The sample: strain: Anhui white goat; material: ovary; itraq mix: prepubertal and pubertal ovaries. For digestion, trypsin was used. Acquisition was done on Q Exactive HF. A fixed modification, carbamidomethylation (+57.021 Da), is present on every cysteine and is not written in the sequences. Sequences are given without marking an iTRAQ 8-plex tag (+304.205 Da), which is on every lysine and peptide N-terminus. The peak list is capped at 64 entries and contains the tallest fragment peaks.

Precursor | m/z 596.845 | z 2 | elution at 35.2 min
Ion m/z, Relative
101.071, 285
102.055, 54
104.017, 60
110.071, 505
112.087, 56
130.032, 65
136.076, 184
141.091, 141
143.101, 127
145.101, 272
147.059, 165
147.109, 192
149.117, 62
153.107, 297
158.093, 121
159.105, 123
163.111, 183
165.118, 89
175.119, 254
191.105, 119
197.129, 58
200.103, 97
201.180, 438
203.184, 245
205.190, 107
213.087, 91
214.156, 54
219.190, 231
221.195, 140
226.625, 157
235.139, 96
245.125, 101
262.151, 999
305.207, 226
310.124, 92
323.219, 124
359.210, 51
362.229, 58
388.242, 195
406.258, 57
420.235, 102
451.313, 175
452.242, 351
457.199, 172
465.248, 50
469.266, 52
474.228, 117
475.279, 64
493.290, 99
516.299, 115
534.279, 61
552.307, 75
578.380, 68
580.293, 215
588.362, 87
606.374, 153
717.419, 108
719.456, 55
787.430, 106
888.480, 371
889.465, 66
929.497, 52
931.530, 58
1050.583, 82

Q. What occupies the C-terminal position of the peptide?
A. Arginine, i.e. R.

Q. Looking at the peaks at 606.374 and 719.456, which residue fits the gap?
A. The separation is 113.082, consistent with leucine or isoleucine (L/I) at residue mass 113.084.

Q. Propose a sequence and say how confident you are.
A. TSLIPDSR
Match confidence: firm
Runners-up: n/a

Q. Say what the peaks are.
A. 112.087: Imm-R-NH3, 158.093: y1-NH3, 175.119: y1, 245.125: y2-NH3, 262.151: y2, 406.258: b1, 457.199: y4-NH3, 474.228: y4, 475.279: b2-H2O, 493.290: b2, 578.380: a3, 588.362: b3-H2O, 606.374: b3, 719.456: b4, 787.430: y7, 931.530: b6

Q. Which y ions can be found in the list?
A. y1, y2, y4 and y7.